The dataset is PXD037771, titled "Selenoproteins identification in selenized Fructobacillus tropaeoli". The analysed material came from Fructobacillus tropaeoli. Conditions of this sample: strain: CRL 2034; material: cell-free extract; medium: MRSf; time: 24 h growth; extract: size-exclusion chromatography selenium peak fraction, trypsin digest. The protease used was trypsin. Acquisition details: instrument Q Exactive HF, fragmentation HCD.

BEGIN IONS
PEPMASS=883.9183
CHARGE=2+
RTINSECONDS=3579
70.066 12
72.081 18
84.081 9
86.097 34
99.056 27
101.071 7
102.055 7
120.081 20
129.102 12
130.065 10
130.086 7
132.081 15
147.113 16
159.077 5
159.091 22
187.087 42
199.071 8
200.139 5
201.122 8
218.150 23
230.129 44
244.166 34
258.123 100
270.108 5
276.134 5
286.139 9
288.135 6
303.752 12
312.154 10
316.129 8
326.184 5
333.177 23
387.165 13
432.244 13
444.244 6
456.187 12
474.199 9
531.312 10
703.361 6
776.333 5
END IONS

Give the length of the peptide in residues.
Peptide length = 16 residues.

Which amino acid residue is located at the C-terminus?
Lysine, written K.

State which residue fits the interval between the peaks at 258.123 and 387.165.
The match is glutamate (E): gap 129.042, residue mass 129.043.

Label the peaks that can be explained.
72.081 V immonium; 84.081 K-NH3 immonium; 86.097 L/I immonium; 102.055 E immonium; 120.081 F immonium; 129.102 y1-H2O+; 130.086 y1-NH3+; 147.113 y1+; 159.091 W immonium; 200.139 y2-H2O+; 201.122 y2-NH3+; 218.150 y2+; 230.129 a2+; 258.123 b2+; 286.139 VDA internal; 288.135 WE-CO internal; 316.129 WE internal; 333.177 y3+; 387.165 b3+; 432.244 y4+; 456.187 b4-H2O+; 474.199 b4+; 531.312 y5+; 703.361 y7+

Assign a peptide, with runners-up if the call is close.
AWESLSFNEGDVVDAK
Confidence: 0.99